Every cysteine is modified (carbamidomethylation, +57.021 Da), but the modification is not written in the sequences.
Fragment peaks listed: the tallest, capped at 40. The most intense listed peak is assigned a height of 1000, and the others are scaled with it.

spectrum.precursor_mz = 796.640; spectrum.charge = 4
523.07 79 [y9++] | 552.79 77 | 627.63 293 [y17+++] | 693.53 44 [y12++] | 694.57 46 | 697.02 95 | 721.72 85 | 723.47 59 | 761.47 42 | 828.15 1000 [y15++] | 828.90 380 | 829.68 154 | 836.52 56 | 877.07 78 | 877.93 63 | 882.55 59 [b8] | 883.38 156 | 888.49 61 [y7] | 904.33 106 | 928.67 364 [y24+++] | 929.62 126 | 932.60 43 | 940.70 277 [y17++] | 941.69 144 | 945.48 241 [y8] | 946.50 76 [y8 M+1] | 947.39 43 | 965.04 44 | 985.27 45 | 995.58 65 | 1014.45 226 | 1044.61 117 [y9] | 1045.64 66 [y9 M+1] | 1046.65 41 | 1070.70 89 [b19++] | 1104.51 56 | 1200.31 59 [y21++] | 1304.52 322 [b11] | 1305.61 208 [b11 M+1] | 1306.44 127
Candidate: SLTVHCSPCFDPKPGDEVIVGQCRPLSK
Match confidence: 90%
Elemental formula: C136H219N39O43S3 | Cleavages seen: 9 of 27 | Protein's organism: Trypanosoma cruzi | Neutral mass: 3182.531 Da | Residues whose order the peaks leave open: S1-V4, H5-S7, C9-D11, P12-K13, P14-D16, E17-I19, Q22-K28

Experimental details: Derived from Trypanosoma cruzi Dm28c. Conditions of this sample: strain: Dm28c; genotype: wild type. Digest: trypsin. Tandem mass spectra were obtained on LTQ Orbitrap XL ETD. Fragment tolerance: 0.5 m/z.